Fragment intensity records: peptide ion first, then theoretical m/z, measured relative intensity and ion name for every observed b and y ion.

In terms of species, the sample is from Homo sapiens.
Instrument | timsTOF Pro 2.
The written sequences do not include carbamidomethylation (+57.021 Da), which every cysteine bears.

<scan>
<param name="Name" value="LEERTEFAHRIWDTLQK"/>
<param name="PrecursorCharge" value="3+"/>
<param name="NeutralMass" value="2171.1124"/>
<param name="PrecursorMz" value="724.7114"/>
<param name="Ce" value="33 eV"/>
<peakList>
<p mz="489.303" intensity="6665" ion="y4"/>
<p mz="691.862" intensity="10000" ion="b11++"/>
<p mz="784.902" intensity="9922" ion="b12++"/>
<p mz="790.409" intensity="7954" ion="y6"/>
<p mz="842.416" intensity="9395" ion="b13++"/>
<p mz="892.939" intensity="1591" ion="b14++"/>
<p mz="903.493" intensity="9619" ion="y7"/>
<p mz="949.481" intensity="3940" ion="b15++"/>
<p mz="965.500" intensity="8335" ion="y15++"/>
<p mz="1013.511" intensity="8638" ion="b16++"/>
</peakList>
</scan>

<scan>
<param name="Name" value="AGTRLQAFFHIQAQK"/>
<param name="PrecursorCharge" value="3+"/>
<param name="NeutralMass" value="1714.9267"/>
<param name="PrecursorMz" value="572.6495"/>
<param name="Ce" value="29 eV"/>
<peakList>
<p mz="250.153" intensity="6592" ion="b5++"/>
<p mz="346.208" intensity="7417" ion="y3"/>
<p mz="474.267" intensity="7583" ion="y4"/>
<p mz="565.299" intensity="10000" ion="b10++"/>
<p mz="587.351" intensity="5112" ion="y5"/>
<p mz="609.325" intensity="5000" ion="y10++"/>
<p mz="621.841" intensity="5220" ion="b11++"/>
<p mz="685.870" intensity="3242" ion="b12++"/>
<p mz="721.389" intensity="7031" ion="b13++"/>
<p mz="724.410" intensity="7471" ion="y6"/>
<p mz="785.418" intensity="2856" ion="b14++"/>
<p mz="845.463" intensity="3792" ion="b8"/>
<p mz="871.478" intensity="5713" ion="y7"/>
<p mz="992.531" intensity="2087" ion="b9"/>
<p mz="1018.547" intensity="1868" ion="y8"/>
<p mz="1129.590" intensity="494" ion="b10"/>
<p mz="1242.674" intensity="4944" ion="b11"/>
</peakList>
</scan>

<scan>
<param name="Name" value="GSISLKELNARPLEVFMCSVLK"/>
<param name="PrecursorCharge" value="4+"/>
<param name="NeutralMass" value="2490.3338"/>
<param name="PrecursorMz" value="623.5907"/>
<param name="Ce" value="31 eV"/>
<peakList>
<p mz="260.197" intensity="3589" ion="y2"/>
<p mz="369.188" intensity="2153" ion="y6++"/>
<p mz="442.722" intensity="4592" ion="y7++"/>
<p mz="446.297" intensity="3494" ion="y4"/>
<p mz="492.256" intensity="8276" ion="y8++"/>
<p mz="585.336" intensity="4451" ion="b11++"/>
<p mz="606.328" intensity="9712" ion="y5"/>
<p mz="737.368" intensity="8516" ion="y6"/>
<p mz="754.925" intensity="10000" ion="b14++"/>
<p mz="775.415" intensity="3589" ion="y13++"/>
<p mz="804.459" intensity="7031" ion="b15++"/>
<p mz="828.483" intensity="3494" ion="b8"/>
<p mz="832.437" intensity="4641" ion="y14++"/>
<p mz="877.994" intensity="2583" ion="b16++"/>
<p mz="884.437" intensity="4546" ion="y7"/>
<p mz="943.514" intensity="2776" ion="b17++"/>
<p mz="953.500" intensity="5356" ion="y16++"/>
<p mz="983.505" intensity="2917" ion="y8"/>
<p mz="1013.563" intensity="2776" ion="b10"/>
<p mz="1017.547" intensity="4690" ion="y17++"/>
<p mz="1169.664" intensity="1770" ion="b11"/>
<p mz="1508.843" intensity="2632" ion="b14"/>
</peakList>
</scan>

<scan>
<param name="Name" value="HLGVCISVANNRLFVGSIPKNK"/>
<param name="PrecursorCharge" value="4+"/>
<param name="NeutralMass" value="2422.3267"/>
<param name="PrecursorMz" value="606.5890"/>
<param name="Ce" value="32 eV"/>
<peakList>
<p mz="243.655" intensity="3271" ion="y4++"/>
<p mz="251.150" intensity="2208" ion="b2"/>
<p mz="261.156" intensity="2417" ion="y2"/>
<p mz="284.139" intensity="3103" ion="b5++"/>
<p mz="300.197" intensity="2042" ion="y5++"/>
<p mz="308.172" intensity="2375" ion="b3"/>
<p mz="340.681" intensity="2749" ion="b6++"/>
<p mz="372.224" intensity="1646" ion="y7++"/>
<p mz="384.197" intensity="2959" ion="b7++"/>
<p mz="407.240" intensity="3542" ion="b4"/>
<p mz="421.758" intensity="2042" ion="y8++"/>
<p mz="486.303" intensity="10000" ion="y4"/>
<p mz="567.271" intensity="8291" ion="b5"/>
<p mz="599.388" intensity="2125" ion="y5"/>
<p mz="661.343" intensity="2084" ion="b12++"/>
<p mz="680.355" intensity="1500" ion="b6"/>
<p mz="686.420" intensity="979" ion="y6"/>
<p mz="686.907" intensity="3062" ion="y12++"/>
<p mz="717.885" intensity="2876" ion="b13++"/>
<p mz="743.441" intensity="3687" ion="y7"/>
<p mz="743.928" intensity="4041" ion="y13++"/>
<p mz="767.387" intensity="4751" ion="b7"/>
<p mz="779.447" intensity="5752" ion="y14++"/>
<p mz="791.420" intensity="1646" ion="b14++"/>
<p mz="828.981" intensity="3250" ion="y15++"/>
<p mz="840.954" intensity="1063" ion="b15++"/>
<p mz="842.509" intensity="1229" ion="y8"/>
<p mz="866.455" intensity="2063" ion="b8"/>
<p mz="869.464" intensity="500" ion="b16++"/>
<p mz="872.497" intensity="5415" ion="y16++"/>
<p mz="912.981" intensity="1166" ion="b17++"/>
<p mz="929.039" intensity="2146" ion="y17++"/>
<p mz="937.492" intensity="208" ion="b9"/>
<p mz="969.523" intensity="2104" ion="b18++"/>
<p mz="989.578" intensity="1188" ion="y9"/>
<p mz="1058.588" intensity="1250" ion="y19++"/>
<p mz="1087.099" intensity="1542" ion="y20++"/>
<p mz="1102.662" intensity="1146" ion="y10"/>
<p mz="1165.578" intensity="458" ion="b11"/>
</peakList>
</scan>

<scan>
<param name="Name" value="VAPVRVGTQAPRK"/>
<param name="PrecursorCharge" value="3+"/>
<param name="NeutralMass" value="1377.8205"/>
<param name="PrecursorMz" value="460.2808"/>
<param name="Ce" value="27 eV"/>
<peakList>
<p mz="303.214" intensity="722" ion="y2"/>
<p mz="400.267" intensity="1132" ion="y3"/>
<p mz="471.304" intensity="1444" ion="y4"/>
<p mz="506.804" intensity="1088" ion="y9++"/>
<p mz="523.335" intensity="269" ion="b5"/>
<p mz="556.338" intensity="1832" ion="y10++"/>
<p mz="599.362" intensity="1229" ion="y5"/>
<p mz="604.865" intensity="10000" ion="y11++"/>
<p mz="622.404" intensity="614" ion="b6"/>
<p mz="640.383" intensity="4807" ion="y12++"/>
<p mz="679.425" intensity="787" ion="b7"/>
<p mz="700.410" intensity="797" ion="y6"/>
<p mz="757.432" intensity="938" ion="y7"/>
<p mz="856.500" intensity="927" ion="y8"/>
<p mz="908.531" intensity="776" ion="b9"/>
</peakList>
</scan>

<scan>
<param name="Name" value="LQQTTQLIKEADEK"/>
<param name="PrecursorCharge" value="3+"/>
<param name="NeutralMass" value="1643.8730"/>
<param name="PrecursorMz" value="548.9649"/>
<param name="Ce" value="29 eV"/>
<peakList>
<p mz="242.150" intensity="3784" ion="b2"/>
<p mz="276.155" intensity="5718" ion="y2"/>
<p mz="360.182" intensity="3066" ion="y6++"/>
<p mz="370.208" intensity="2515" ion="b3"/>
<p mz="391.182" intensity="3149" ion="y3"/>
<p mz="416.724" intensity="3123" ion="y7++"/>
<p mz="462.219" intensity="2349" ion="y4"/>
<p mz="471.256" intensity="2404" ion="b4"/>
<p mz="537.295" intensity="1796" ion="y9++"/>
<p mz="572.304" intensity="1685" ion="b5"/>
<p mz="587.819" intensity="1934" ion="y10++"/>
<p mz="591.262" intensity="5220" ion="y5"/>
<p mz="638.343" intensity="5801" ion="y11++"/>
<p mz="685.370" intensity="2761" ion="b12++"/>
<p mz="700.362" intensity="3452" ion="b6"/>
<p mz="702.372" intensity="10000" ion="y12++"/>
<p mz="719.357" intensity="4807" ion="y6"/>
<p mz="749.891" intensity="2321" ion="b13++"/>
<p mz="766.402" intensity="3342" ion="y13++"/>
<p mz="813.446" intensity="2292" ion="b7"/>
<p mz="832.441" intensity="2430" ion="y7"/>
<p mz="945.525" intensity="3286" ion="y8"/>
<p mz="1073.584" intensity="3508" ion="y9"/>
<p mz="1174.631" intensity="1022" ion="y10"/>
<p mz="1183.668" intensity="1077" ion="b10"/>
<p mz="1275.679" intensity="1851" ion="y11"/>
</peakList>
</scan>

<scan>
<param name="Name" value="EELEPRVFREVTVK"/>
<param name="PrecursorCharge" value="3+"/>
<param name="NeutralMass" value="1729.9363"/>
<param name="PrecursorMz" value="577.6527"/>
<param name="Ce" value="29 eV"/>
<peakList>
<p mz="259.092" intensity="4751" ion="b2"/>
<p mz="489.293" intensity="8179" ion="y8++"/>
<p mz="575.340" intensity="2430" ion="y5"/>
<p mz="615.870" intensity="6133" ion="y10++"/>
<p mz="680.391" intensity="10000" ion="y11++"/>
<p mz="736.933" intensity="7017" ion="y12++"/>
<p mz="743.388" intensity="5361" ion="b12++"/>
<p mz="754.373" intensity="7017" ion="b6"/>
<p mz="792.923" intensity="6133" ion="b13++"/>
<p mz="801.454" intensity="7402" ion="y13++"/>
</peakList>
</scan>

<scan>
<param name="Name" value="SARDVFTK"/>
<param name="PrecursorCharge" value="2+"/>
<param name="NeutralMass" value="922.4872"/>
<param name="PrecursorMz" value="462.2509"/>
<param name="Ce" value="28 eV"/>
<peakList>
<p mz="248.160" intensity="3691" ion="y2"/>
<p mz="395.229" intensity="8926" ion="y3"/>
<p mz="430.204" intensity="4226" ion="b4"/>
<p mz="494.297" intensity="284" ion="y4"/>
<p mz="529.273" intensity="7065" ion="b5"/>
<p mz="609.324" intensity="2903" ion="y5"/>
<p mz="676.341" intensity="10000" ion="b6"/>
<p mz="765.425" intensity="2302" ion="y6"/>
<p mz="777.389" intensity="8770" ion="b7"/>
<p mz="836.462" intensity="2145" ion="y7"/>
</peakList>
</scan>